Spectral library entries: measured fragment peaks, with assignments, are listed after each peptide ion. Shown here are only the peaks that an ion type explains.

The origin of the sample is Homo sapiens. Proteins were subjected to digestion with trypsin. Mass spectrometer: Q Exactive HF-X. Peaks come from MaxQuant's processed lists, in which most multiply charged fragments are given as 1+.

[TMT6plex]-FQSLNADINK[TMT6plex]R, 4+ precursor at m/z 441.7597
158.092|8 y1-17 / 175.119|18 y1 / 186.087|8 int(NA) /
230.170|45 intact tag / 349.243|9 a1 / 377.239|37 b1 /
477.303|6 a2 / 505.297|49 b2 / 564.335|20 a3 /
574.319|30 b3-18 / 592.330|53 b3 / 629.394|11 y3-17 /
646.420|7 y3 / 759.504|52 y4 / 874.531|17 y5 /
945.568|30 y6 / 1042.584|20 y7-17 / 1059.611|100 y7 /
1172.697|6 y8
Confidence: confident, 99%

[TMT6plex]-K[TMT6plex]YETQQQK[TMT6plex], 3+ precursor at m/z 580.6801
101.071|13 Q immonium / 102.055|13 E immonium / 136.076|20 Y immonium /
230.170|100 intact tag / 376.276|56 y1 / 504.334|24 y2 /
587.429|17 b1 / 632.394|16 y3 / 722.496|14 a2 /
861.500|11 y5 / 879.534|36 b3 / 1080.646|25 a5 /
1108.641|19 b5 / 1236.701|19 b6
Confidence: confident, 99%

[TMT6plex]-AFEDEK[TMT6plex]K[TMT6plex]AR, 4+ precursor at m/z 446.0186
102.055|4 E immonium / 120.081|5 F immonium / 175.119|15 y1 /
230.170|24 intact tag / 301.208|7 b1 / 448.276|6 b2 /
577.318|4 b3 / 692.345|13 b4 / 960.672|4 y4 /
1089.714|30 y5 / 1204.741|6 y6 / 1480.852|8 y8 /
1535.903|5 b7 / 1781.051|100 precursor
Confidence: confident, 99%